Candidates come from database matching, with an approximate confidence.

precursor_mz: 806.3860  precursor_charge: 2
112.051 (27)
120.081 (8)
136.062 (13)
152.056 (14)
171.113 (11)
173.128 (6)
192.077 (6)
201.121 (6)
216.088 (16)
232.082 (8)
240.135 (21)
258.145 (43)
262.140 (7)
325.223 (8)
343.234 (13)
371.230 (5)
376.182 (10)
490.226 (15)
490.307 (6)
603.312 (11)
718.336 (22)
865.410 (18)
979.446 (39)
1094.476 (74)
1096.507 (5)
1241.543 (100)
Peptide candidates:
#1 LGSLFDNFDLNNDK, very high
Modifications: none
Chemical formula: C71H106N18O25
Calculated monoisotopic mass: 1610.7577 Da
Mass error: -0.1 ppm
Cleavages seen: 11 of 13
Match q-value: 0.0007
Taxon: Exaiptasia diaphana
Peak identities: imm(F) at 120.081; b2 at 171.113; b3-18 at 240.135; b3 at 258.145; y2 at 262.140; a4 at 343.234; b4 at 371.230; y3 at 376.182; y4 at 490.226; y5 at 603.312; y6 at 718.336; y7 at 865.410; y8 at 979.446; y9 at 1094.476; y10 at 1241.543

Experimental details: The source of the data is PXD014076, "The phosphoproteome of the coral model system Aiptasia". The sample derives from Exaiptasia diaphana. Phosphoproteomics of the sea anemone Aiptasia comparing aposymbiotic (symbiont-free) and symbiotic anemones. Conditions of this sample: material: whole anemones; extract: TiO2 phosphopeptide enrichment after high pH fractionation. Protein digestion was performed with trypsin. Peaks come from MaxQuant's processed lists, in which most multiply charged fragments are given as 1+.